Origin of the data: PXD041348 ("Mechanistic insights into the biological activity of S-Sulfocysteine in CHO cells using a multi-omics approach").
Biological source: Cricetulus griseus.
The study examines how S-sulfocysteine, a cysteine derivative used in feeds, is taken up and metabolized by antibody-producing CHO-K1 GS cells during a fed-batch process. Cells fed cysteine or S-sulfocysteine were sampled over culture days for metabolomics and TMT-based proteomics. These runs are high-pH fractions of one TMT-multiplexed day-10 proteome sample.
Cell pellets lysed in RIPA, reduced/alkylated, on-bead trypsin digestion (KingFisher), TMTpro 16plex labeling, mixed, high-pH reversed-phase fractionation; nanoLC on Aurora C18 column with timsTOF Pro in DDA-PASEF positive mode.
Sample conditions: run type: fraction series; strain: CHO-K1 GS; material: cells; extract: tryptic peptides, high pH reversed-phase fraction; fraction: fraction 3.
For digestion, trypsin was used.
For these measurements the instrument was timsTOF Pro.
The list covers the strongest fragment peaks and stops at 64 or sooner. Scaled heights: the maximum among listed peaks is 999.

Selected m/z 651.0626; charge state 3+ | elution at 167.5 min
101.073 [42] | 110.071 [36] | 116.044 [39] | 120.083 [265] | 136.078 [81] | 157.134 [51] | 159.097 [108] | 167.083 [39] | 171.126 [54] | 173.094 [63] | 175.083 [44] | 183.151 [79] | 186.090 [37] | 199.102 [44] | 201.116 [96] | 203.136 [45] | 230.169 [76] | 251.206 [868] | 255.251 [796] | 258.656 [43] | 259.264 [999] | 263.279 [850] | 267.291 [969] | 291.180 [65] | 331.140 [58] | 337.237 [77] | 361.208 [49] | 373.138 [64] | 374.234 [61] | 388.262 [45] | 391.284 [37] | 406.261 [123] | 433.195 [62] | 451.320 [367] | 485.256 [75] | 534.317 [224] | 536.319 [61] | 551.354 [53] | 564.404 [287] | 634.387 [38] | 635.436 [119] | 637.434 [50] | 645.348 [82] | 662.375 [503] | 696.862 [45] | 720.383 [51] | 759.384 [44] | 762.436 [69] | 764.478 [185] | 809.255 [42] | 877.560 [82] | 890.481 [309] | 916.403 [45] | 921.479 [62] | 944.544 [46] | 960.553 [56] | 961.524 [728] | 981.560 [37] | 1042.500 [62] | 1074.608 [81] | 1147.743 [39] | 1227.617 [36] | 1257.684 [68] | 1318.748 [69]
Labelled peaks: 374.234 y4-NH3^2+, 406.261 b1, 451.320 y1, 534.317 b2, 564.404 y2, 634.387 a3, 635.436 y3, 645.348 b3-NH3, 662.375 b3, 764.478 y4, 877.560 y5, 890.481 b5, 961.524 b6, 1074.608 b7
Best match: (tmtpro)-TQQLDALLEALK(tmtpro)
How sure: 0.99
Mods: a TMTpro tag on the N-terminus and a TMTpro tag on K12
Molecular formula: C75[13C]14H153N17[15N]4O26
Calculated monoisotopic mass: 1950.1647 Da
Precursor error: +0.7 ppm
Protein match: Laminin subunit beta-2 (Lamb2, G3IB69)
Location: 1662-1673
Organism: Cricetulus griseus